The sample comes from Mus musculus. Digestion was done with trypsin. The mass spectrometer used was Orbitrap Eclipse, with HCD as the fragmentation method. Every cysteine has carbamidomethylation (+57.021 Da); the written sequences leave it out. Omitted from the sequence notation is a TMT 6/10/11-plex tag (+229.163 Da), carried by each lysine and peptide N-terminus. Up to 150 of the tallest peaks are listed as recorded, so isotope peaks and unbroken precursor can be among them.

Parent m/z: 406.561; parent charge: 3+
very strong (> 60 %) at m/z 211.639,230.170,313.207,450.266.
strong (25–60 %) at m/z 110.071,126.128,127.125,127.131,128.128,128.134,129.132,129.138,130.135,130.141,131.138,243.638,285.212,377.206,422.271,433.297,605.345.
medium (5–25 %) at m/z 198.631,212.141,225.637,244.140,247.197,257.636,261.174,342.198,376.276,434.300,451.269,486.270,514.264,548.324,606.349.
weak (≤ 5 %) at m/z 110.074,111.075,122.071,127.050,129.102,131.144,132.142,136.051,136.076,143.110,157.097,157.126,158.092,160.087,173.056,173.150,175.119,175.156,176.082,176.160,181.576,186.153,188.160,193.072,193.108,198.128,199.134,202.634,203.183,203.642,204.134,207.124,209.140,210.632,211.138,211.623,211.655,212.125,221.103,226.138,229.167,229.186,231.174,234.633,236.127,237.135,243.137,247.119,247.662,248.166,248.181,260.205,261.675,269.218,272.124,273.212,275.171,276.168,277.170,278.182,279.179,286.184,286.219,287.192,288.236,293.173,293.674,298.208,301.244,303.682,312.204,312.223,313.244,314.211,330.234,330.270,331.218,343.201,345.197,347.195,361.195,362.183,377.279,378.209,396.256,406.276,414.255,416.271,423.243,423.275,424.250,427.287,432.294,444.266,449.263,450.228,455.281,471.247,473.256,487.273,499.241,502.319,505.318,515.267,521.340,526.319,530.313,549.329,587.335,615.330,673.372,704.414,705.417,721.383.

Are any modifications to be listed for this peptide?
Yes, the peptide has oxidation on M1.

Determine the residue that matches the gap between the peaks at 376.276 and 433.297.
The residue mass of glycine (G) is 57.021, which matches the gap of 57.021.

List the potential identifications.
M(ox)HVGDGK
Reliability: very high, 99%

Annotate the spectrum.
mz,ion
110.071,immonium H
111.075,immonium H isotope
126.128,reporter
127.125,reporter
127.131,reporter
128.128,reporter
128.134,reporter
129.132,reporter
129.138,reporter
130.135,reporter
130.141,reporter
131.138,reporter
131.144,reporter
132.142,reporter isotope
230.170,tag ion
231.174,tag ion isotope
257.636,b(2)++
272.124,internal-VGD
376.276,y(1)+
377.206,b(1)+
377.279,y(1)+ isotope
378.209,b(1)+ isotope
416.271,y(2)-NH3+
433.297,y(2)+
434.300,y(2)+ isotope
450.266,b(2)-CH4SO+
451.269,b(2)-CH4SO+ isotope
486.270,a(2)+
487.273,a(2)+ isotope
514.264,b(2)+
515.267,b(2)+ isotope
530.313,y(3)-H2O+
548.324,y(3)+
549.329,y(3)+ isotope
587.335,y(4)-H2O+
605.345,y(4)+
606.349,y(4)+ isotope
704.414,y(5)+
705.417,y(5)+ isotope
721.383,b(5)-CH4SO+